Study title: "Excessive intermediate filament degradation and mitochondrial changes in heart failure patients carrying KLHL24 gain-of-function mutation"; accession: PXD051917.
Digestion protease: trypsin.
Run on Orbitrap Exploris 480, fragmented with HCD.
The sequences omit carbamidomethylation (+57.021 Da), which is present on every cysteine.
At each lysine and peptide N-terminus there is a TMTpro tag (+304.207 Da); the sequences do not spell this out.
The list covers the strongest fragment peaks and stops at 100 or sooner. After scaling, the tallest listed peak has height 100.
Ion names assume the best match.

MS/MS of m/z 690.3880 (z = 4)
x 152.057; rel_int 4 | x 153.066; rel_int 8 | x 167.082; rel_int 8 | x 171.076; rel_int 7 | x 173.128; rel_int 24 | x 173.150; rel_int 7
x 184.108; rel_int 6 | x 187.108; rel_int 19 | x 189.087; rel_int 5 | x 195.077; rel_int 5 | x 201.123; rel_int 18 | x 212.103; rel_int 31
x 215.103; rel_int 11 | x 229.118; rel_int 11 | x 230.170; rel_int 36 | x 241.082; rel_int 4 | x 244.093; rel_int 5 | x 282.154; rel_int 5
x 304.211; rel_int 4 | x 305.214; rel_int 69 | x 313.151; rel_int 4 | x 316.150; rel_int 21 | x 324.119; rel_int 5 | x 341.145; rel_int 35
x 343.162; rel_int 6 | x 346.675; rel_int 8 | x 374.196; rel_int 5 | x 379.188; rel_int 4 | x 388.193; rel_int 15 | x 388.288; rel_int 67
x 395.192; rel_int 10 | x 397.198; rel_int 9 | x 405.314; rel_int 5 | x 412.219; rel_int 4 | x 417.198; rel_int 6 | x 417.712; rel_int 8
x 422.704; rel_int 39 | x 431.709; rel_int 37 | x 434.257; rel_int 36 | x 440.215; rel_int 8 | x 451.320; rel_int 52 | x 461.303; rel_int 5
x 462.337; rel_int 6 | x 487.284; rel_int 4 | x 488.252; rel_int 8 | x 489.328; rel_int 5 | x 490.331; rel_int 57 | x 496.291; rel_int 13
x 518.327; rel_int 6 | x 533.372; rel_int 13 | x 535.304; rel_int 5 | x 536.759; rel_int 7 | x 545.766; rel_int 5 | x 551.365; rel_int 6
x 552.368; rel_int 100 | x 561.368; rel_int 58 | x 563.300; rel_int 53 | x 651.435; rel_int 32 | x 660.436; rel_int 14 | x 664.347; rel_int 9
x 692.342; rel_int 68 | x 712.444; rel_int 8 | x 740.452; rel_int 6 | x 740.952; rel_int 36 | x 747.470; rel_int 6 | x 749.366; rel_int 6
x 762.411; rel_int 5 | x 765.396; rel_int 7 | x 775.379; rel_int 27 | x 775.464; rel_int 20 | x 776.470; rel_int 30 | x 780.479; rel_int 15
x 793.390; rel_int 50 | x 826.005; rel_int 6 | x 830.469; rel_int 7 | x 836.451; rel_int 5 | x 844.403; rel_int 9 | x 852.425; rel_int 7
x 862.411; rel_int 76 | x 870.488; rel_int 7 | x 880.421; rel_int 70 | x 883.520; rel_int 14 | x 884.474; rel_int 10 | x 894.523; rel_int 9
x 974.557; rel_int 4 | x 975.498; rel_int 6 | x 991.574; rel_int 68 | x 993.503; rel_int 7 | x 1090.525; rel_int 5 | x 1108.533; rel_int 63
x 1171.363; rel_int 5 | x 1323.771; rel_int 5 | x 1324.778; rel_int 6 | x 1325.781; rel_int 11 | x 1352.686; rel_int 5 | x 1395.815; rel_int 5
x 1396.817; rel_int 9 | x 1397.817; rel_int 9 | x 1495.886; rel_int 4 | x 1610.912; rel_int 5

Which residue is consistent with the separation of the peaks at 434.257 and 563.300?
Measured gap 129.043 versus residue mass 129.043: a match to glutamate (E).

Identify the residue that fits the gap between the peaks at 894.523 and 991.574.
With a residue mass of 97.053, proline (P) matches the gap of 97.051.

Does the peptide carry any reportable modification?
No reportable modification.

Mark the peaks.
451.320	y1
552.368	y2
651.435	y3
780.479	y4
894.523	y5
991.574	y6
496.291	y6 2+
712.444	y7 2+
740.952	y8 2+
776.470	y9 2+
826.005	y10 2+
883.520	y11 2+
434.257	b1
563.300	b2
692.342	b3
793.390	b4
880.421	b5
993.503	b6
1108.533	b7
974.557	y6-NH3
487.284	y6-H2O 2+
775.379	b4-H2O
862.411	b5-H2O
975.498	b6-H2O
1090.525	b7-H2O
535.304	a2
664.347	a3
765.396	a4
852.425	a5
171.076	internal-TS-H2O
173.128	internal-SI-CO
184.108	internal-PN-CO
187.108	internal-DV-CO
189.087	internal-TS
201.123	internal-SI
212.103	internal-PN
215.103	internal-DV
229.118	internal-ID
244.093	internal-NE
316.150	internal-SID
341.145	internal-PNE
343.162	internal-NEV
417.198	internal-TSID
440.215	internal-PNEV
462.337	internal-GK-CO
490.331	internal-GK
561.368	internal-AGK
660.436	internal-VAGK
305.214	intact tag

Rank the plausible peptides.
EEETSIDVAGKPNEVTK
Posterior probability: 99%

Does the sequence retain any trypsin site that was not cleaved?
No.

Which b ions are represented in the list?
b1, b2, b3, b4, b5, b6 and b7.

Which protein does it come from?
Monocarboxylate transporter 1 (SLC16A1, P53985), residues 463 to 479.

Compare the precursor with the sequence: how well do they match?
The calculated m/z is 690.3877, so the error is +0.4 ppm.